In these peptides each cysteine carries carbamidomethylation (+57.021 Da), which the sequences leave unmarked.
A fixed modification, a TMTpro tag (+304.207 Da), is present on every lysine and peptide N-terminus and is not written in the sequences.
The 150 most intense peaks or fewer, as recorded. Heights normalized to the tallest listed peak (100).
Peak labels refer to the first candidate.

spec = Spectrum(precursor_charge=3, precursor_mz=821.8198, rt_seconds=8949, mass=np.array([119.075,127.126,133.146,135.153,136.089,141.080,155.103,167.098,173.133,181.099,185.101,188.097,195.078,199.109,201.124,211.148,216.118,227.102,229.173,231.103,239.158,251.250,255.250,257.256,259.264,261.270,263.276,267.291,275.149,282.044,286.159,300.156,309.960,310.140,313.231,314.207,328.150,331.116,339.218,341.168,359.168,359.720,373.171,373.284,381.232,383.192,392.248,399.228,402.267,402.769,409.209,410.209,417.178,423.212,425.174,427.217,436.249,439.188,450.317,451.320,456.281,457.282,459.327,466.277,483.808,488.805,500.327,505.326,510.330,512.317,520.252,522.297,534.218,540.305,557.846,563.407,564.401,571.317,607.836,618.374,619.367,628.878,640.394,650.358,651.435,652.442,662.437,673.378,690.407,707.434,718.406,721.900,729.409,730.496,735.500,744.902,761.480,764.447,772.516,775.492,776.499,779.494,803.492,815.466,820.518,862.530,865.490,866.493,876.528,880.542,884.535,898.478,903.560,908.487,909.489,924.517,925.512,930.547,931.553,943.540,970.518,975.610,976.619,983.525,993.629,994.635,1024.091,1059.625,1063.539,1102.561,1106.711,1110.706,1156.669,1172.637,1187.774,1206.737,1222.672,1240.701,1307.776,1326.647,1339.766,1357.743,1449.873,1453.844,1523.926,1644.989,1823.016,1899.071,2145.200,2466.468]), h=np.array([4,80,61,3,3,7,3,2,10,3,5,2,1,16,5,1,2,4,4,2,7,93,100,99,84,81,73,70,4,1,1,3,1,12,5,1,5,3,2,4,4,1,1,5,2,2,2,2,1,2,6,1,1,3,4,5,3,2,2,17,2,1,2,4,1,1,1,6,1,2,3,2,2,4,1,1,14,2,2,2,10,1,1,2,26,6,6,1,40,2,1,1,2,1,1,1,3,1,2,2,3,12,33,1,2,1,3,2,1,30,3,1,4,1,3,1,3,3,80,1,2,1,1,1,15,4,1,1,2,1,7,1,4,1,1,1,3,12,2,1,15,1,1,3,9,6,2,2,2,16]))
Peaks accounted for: 451.320 y1 +K, 564.401 y2 +L, 651.435 y3 +S, 779.494 y4 +Q, 880.542 y5 +T, 993.629 y6 +I, 1106.711 y7 +I, 392.248 b1 +S, 505.326 b2 +I, 619.367 b3 +N, 690.407 b4 +A, 803.492 b5 +L, 931.553 b6 +Q, 1357.743 b10, 761.480 y4-H2O, 862.530 y5-H2O, 975.610 y6-H2O, 488.805 y6-NH3 2+, 1187.774 y8-H2O, 673.378 b4-NH3, 1240.701 b9-H2O, 1339.766 b10-H2O, 1453.844 b11-NH3, 903.560 a6, 310.140 PET-H2O internal, 314.207 TVI internal, 328.150 PET internal, 427.217 PETV internal, 456.281 IITQ internal, 540.305 PETVI internal, 127.126 reporter, 133.146 reporter, 135.153 reporter, 457.282 IITQ internal iso1, 652.442 y3 iso1, 976.619 y6-H2O iso1, 994.635 y6 iso1
Interpretation: SINALQPETVIITQSLK
Probability correct: 90%
PTMs: only the fixed ones
Molecular formula: C98[13C]14H193N23[15N]4O33
Matched intensity: 37%
Cleavages seen: 13 of 16
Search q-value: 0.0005

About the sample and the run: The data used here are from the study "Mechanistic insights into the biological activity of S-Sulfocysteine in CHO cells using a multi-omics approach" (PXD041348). Source organism: Cricetulus griseus. The sample: run type: fraction series; strain: CHO-K1 GS; material: cells; extract: tryptic peptides, high pH reversed-phase fraction; fraction: fraction 4. Proteolysis: trypsin. What were the spectra measured on? timsTOF Pro.